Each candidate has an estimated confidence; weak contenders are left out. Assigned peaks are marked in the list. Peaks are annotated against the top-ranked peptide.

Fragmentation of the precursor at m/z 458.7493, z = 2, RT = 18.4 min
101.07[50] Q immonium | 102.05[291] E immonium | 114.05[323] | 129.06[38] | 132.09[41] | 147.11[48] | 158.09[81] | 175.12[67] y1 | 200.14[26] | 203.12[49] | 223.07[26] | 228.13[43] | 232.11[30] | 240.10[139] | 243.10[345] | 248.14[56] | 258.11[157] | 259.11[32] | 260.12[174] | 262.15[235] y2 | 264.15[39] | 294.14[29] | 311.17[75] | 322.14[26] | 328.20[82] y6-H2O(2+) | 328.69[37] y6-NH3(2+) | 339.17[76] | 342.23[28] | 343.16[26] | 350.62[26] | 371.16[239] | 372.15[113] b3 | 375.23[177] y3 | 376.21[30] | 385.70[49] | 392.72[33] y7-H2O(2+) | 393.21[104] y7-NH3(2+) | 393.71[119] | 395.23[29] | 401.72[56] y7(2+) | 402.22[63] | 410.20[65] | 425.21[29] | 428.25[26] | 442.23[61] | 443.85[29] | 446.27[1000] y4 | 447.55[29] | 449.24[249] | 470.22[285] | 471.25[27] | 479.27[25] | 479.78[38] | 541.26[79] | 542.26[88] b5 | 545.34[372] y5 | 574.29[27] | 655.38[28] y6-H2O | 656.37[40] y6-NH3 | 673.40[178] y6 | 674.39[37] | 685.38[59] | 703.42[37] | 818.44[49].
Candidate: (carb)-AEQVALSR [strong]
PTMs: carbamylation on the N-terminus | Molecular formula: C37H65N13O14 | Calculated mass: 915.4774 Da | Error: +7.3 ppm | Share of listed intensity explained: 45% | Bond coverage: 7 of 7 | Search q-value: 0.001 | Measured neutral mass: 915.484 Da

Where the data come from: Organism of origin: Homo sapiens. Sample details: strain: HepaRG; material: differentiated HepaRG cells. Protein cleavage by trypsin. What were the spectra measured on? 6550 iFunnel Q-TOF LC/MS.